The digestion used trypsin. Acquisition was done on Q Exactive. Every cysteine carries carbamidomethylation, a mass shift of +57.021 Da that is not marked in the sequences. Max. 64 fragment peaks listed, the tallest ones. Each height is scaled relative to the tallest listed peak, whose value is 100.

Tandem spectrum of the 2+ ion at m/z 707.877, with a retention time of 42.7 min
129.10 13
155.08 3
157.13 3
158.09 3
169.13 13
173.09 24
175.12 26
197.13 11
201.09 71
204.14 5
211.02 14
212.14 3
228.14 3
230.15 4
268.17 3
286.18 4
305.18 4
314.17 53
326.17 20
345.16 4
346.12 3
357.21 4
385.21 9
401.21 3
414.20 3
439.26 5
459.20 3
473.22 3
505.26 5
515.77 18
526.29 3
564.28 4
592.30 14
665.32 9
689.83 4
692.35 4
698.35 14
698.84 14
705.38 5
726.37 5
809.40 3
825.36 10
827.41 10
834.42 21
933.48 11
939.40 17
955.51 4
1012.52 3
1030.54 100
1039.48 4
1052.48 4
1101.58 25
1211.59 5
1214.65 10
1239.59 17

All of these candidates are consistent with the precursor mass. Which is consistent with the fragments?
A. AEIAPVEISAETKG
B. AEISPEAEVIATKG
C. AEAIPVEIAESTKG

Option: A; peptide: AEIAPVEISAETKG. Number of matched b and y ions: 14 for A, 7 for B and 12 for C.

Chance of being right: 0.99
Assignments: [(169.13, "PV-CO internal"), (173.09, "a2"), (197.13, "PV internal"), (201.09, "b2"), (204.14, "y2"), (212.14, "TK-H2O internal"), (230.15, "TK internal"), (268.17, "APV internal"), (286.18, "a3"), (305.18, "y3"), (314.17, "b3"), (326.17, "PVE internal"), (357.21, "a4"), (385.21, "b4"), (439.26, "PVEI internal"), (505.26, "y5"), (515.77, "y10(2+)"), (526.29, "PVEIS internal"), (592.30, "y6"), (705.38, "y7"), (834.42, "y8"), (933.48, "y9"), (1012.52, "y10-H2O"), (1030.54, "y10"), (1101.58, "y11"), (1214.65, "y12")]
Likely also present: VNCALVSPTQLNCTSSAGSR/3 at m/z 708.01, with y1 175.12, y6 564.28, y7 665.32, y8 825.36, y9 939.40, y10 1052.48